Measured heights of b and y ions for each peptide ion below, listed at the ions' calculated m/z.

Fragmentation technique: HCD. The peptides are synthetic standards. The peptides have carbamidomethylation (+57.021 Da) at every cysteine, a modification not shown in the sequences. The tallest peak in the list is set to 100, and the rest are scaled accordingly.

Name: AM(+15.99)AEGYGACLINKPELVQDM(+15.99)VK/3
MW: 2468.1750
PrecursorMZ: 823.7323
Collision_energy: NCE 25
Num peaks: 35
147.113 3 y1
219.080 100 b2
246.181 2 y2
290.117 45 b3
393.217 7 y3
419.159 28 b4
476.181 7 b5
508.244 4 y4
537.779 7 y9++
601.826 6 y10++
636.302 6 y5
639.244 11 b6
658.848 10 y11++
696.266 2 b7
715.390 7 y12++
735.371 6 y6
767.303 3 b8
771.932 5 y13++
811.371 1 b15++
851.947 14 y14++
887.466 8 y15++
915.976 50 y16++
927.333 2 b9
977.497 3 y8
997.508 16 y17++
1026.019 61 y18++
1040.418 2 b10
1074.550 27 y9
1090.540 31 y19++
1126.058 84 y20++
1153.502 2 b11
1202.645 2 y10
1267.545 1 b12
1316.688 6 y11
1429.772 2 y12

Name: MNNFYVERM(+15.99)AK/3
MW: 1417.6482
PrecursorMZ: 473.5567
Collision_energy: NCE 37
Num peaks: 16
147.113 56 y1
218.150 22 y2
246.091 59 b2
261.147 3 y4++
325.668 9 y5++
360.134 16 b3
365.185 11 y3
375.202 47 y6++
456.734 51 y7++
521.286 37 y4
530.268 41 y8++
644.311 8 y10++
650.329 72 y5
749.397 100 y6
912.461 82 y7
1059.529 18 y8

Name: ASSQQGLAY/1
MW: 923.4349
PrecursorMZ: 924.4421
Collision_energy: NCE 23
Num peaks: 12
253.118 1 y2
366.202 1 y3
374.167 5 b4
423.224 1 y4
502.226 33 b5
551.282 26 y5
559.247 15 b6
672.331 90 b7
679.341 7 y6
743.368 100 b8
766.373 9 y7
853.405 1 y8

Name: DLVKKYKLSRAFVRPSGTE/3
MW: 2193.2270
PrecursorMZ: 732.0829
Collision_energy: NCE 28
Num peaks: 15
148.060 10 y1
229.118 42 b2
328.187 9 b3
490.214 4 y5
584.377 6 b5
603.815 4 y11++
660.357 5 y12++
724.404 19 y13++
745.384 3 y7
747.440 4 b6
805.936 73 y14++
869.984 100 y15++
934.031 79 y16++
963.489 6 y9
983.565 26 y17++

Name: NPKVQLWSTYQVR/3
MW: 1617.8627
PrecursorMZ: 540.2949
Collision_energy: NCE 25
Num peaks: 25
175.119 9 y1
212.103 2 b2
274.187 5 y2
283.158 3 y4++
284.166 4 b5++
333.682 3 y5++
340.708 8 b6++
377.198 5 y6++
402.246 13 y3
433.748 17 b7++
439.266 3 b4
470.238 6 y7++
477.264 6 b8++
565.309 28 y4
567.325 15 b5
609.319 1 b10++
666.357 36 y5
680.409 55 b6
704.391 3 y11++
752.917 2 y12++
753.389 100 y6
866.488 8 b7
939.468 14 y7
953.520 3 b8
1052.552 2 y8

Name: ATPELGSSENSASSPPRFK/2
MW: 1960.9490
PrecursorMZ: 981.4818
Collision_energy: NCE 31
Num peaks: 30
147.113 1 y1
173.092 4 b2
294.181 1 y2
399.187 9 b4
450.282 1 y3
512.271 6 b5
547.335 5 y4
569.293 3 b6
610.307 1 y11++
644.388 38 y5
656.325 1 b7
697.339 2 y13++
725.850 5 y14++
731.420 12 y6
743.357 1 b8
782.392 15 y15++
818.452 13 y7
846.913 1 y16++
872.400 1 b9
889.489 8 y8
895.439 100 y17++
945.963 4 y18++
976.521 6 y9
1090.564 10 y10
1219.607 5 y11
1306.639 8 y12
1318.576 1 b14
1393.671 6 y13
1450.692 22 y14
1563.776 5 y15

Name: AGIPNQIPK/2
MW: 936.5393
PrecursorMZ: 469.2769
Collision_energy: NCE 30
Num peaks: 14
129.066 3 b2
147.113 6 y1
242.150 7 b3
243.158 1 y4++
244.166 24 y2
348.706 85 y6++
357.250 3 y3
405.248 2 y7++
453.246 46 b5
485.308 5 y4
581.304 1 b6
599.351 10 y5
696.404 100 y6
866.509 2 y8

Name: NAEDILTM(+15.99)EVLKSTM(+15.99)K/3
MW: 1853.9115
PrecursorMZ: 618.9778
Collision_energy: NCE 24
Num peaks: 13
147.113 14 y1
186.087 34 b2
315.130 15 b3
430.157 11 b4
482.228 4 y4
543.241 5 b5
549.780 6 y9++
600.304 30 y10++
610.323 36 y5
656.846 57 y11++
713.388 23 y12++
770.902 61 y13++
835.423 100 y14++

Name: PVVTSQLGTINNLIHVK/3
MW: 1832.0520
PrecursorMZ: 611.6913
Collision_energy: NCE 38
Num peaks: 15
147.113 40 y1
197.128 100 b2
246.181 27 y2
296.197 46 b3
383.240 73 y3
397.245 15 b4
475.793 11 y8++
484.277 16 b5
496.324 31 y4
609.408 18 y5
723.451 17 y6
837.494 53 y7
950.578 11 y8
1108.647 31 y10
1221.731 11 y11

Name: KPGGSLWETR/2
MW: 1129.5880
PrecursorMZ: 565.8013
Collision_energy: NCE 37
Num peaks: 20
175.119 10 y1
226.155 7 b2
276.167 32 y2
283.176 1 b3
340.198 1 b4
352.690 1 y5++
405.209 5 y3
427.230 1 b5
428.222 1 b8++
501.754 23 y9++
540.314 1 b6
591.289 12 y4
704.373 6 y5
726.393 1 b7
791.405 6 y6
848.426 17 y7
855.436 3 b8
905.448 65 y8
956.484 1 b9
1002.500 100 y9

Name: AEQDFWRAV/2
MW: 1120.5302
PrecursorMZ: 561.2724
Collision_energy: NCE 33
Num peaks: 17
118.086 6 y1
189.123 6 y2
201.087 43 b2
329.146 7 b3
339.690 7 y5++
345.224 42 y3
397.203 1 y6++
444.173 4 b4
461.233 2 y7++
467.214 1 b7++
531.304 74 y4
591.241 1 b5
678.372 82 y5
793.399 100 y6
921.458 98 y7
933.421 5 b7
1050.500 5 y8

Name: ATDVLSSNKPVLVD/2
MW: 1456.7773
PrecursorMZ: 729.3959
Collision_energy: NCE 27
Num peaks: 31
134.045 3 y1
173.092 14 b2
233.113 90 y2
288.119 94 b3
346.197 15 y3
387.187 100 b4
445.266 1 y4
458.740 3 b9++
500.271 44 b5
507.267 11 b10++
536.306 1 y10++
542.318 27 y5
556.801 19 b11++
585.840 1 y11++
587.304 15 b6
613.343 38 b12++
662.877 9 b13++
670.413 8 y6
674.336 3 b7
784.456 10 y7
788.378 4 b8
871.488 19 y8
916.473 7 b9
958.520 61 y9
1013.526 2 b10
1071.604 39 y10
1112.595 33 b11
1170.673 3 y11
1225.679 50 b12
1285.700 5 y12
1324.747 1 b13

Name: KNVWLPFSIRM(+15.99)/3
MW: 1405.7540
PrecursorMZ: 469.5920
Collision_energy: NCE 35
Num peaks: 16
166.053 6 y1
243.145 12 b2
264.650 7 b4++
321.192 1 b5++
322.154 8 y2
342.214 22 b3
383.699 50 y6++
435.238 12 y3
522.270 100 y4
528.293 58 b4
543.311 2 b9++
641.377 86 b5
669.339 67 y5
738.430 1 b6
766.392 66 y6
885.498 1 b7

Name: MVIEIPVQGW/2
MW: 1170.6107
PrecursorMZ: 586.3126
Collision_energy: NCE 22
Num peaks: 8
205.097 12 y1
231.116 2 b2
262.119 11 y2
390.177 5 y3
473.243 26 b4
586.298 100 y5
910.507 3 b8
967.528 3 b9